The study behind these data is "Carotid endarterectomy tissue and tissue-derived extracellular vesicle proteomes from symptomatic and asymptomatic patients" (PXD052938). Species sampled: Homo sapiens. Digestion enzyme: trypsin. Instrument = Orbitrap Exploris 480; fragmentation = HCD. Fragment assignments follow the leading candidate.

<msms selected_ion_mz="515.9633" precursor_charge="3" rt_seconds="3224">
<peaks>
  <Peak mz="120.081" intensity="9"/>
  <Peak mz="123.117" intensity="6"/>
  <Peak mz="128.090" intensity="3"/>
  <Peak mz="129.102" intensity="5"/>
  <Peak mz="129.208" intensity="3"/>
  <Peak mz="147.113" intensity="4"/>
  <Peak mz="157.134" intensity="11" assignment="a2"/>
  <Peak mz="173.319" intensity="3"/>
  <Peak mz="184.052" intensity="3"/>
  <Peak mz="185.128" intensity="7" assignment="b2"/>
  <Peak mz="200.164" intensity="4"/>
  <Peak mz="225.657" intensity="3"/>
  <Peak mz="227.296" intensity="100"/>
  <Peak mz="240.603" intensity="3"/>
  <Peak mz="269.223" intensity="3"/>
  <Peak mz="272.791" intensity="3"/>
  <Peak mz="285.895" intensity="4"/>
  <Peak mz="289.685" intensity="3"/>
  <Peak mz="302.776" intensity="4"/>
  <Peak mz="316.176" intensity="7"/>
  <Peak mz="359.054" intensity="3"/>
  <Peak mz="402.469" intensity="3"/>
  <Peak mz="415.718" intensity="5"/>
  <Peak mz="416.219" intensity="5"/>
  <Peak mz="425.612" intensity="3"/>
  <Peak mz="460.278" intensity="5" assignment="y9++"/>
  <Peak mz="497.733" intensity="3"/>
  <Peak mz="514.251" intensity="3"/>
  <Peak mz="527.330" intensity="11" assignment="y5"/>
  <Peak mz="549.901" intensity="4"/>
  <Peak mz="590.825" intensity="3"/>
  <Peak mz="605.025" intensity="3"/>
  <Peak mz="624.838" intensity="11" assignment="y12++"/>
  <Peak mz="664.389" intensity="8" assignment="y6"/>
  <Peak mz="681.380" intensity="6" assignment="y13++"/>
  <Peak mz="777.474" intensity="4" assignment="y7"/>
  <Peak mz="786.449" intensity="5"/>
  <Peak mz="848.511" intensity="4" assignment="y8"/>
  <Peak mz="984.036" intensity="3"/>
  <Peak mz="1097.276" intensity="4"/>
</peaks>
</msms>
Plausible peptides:
* LALDDVAALHGPVVR 0.99
PTMs: none; Formula: C69H116N20O20; Calculated mass: 1544.8675 Da; Error: +0.4 ppm; Bond coverage: 7 of 14; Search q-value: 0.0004; Source protein: L-amino-acid oxidase (IL4I1, Q96RQ9)